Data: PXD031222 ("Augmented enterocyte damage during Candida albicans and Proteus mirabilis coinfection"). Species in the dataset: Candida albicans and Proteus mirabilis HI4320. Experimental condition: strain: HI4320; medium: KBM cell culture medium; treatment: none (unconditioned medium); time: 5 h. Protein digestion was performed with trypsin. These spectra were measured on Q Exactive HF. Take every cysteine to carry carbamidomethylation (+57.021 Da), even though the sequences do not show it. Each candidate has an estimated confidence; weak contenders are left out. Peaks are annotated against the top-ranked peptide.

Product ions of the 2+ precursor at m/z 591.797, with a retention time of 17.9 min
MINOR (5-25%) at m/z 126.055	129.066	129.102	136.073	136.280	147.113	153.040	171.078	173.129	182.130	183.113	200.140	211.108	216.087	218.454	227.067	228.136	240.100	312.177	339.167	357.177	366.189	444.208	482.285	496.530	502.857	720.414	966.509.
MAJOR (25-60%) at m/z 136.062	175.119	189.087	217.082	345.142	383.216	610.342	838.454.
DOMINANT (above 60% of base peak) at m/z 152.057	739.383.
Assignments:
y1: 175.119
y2: 312.177
y3: 383.216
y4: 482.285
y5: 610.342
y6: 739.383
y7: 838.454
y8: 966.509
b2: 217.082
b3: 345.142
b4: 444.208
y3-NH3: 366.189
a2: 189.087
internal-QV-CO: 200.140
internal-QV: 228.136
internal-EQV-H2O: 339.167
internal-EQV: 357.177
Best match: SEQVEQVAHR [almost certain]
Matched intensity: 55%
Cleavages seen: 8 of 9
Protein: Short chain dehydrogenase (PMI3007, B4F017)
Position in protein: 44-53
Stretches of unproven order: S1-E2